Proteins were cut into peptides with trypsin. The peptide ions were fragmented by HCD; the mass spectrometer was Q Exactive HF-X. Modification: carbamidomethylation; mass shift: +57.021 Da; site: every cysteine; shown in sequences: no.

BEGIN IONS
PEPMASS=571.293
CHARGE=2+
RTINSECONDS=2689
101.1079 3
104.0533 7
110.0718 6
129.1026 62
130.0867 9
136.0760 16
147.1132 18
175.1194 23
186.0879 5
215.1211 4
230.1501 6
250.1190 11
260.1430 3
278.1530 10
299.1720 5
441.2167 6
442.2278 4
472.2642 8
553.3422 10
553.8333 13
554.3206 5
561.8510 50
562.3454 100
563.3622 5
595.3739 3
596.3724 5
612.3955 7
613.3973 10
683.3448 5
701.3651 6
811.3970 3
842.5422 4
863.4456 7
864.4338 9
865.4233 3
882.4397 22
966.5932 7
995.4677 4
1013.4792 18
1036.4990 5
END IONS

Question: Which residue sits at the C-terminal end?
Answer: Lysine (K).

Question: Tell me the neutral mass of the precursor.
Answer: It is 1140.571 Da, since (m/z − 1.00728) × 2 gives that value.

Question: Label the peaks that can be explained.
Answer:
  147.1132 y1
  278.1530 y2
  441.2167 y3
  683.3448 y5
  811.3970 y6
  882.4397 y7
  1013.4792 y8
  260.1430 b2
  701.3651 b6
  864.4338 b7
  995.4677 b8
  129.1026 y1-H2O
  130.0867 y1-NH3
  101.1079 a1
  442.2278 internal-AQEL
  104.0533 immonium M
  136.0760 immonium Y

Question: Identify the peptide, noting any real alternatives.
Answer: KMAQELYMK
Conf.: 99%

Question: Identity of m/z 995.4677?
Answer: For m/z 995.4677, the assignment is b8: the first 8 residues (KMAQELYM), charge 1+.

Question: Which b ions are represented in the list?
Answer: b2, b6, b7 and b8.

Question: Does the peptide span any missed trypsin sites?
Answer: Yes, 1; the enzyme did not cut after K1.

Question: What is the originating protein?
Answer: Eukaryotic translation initiation factor 3 subunit B (Eif3b, Q8JZQ9), residues 751 to 759.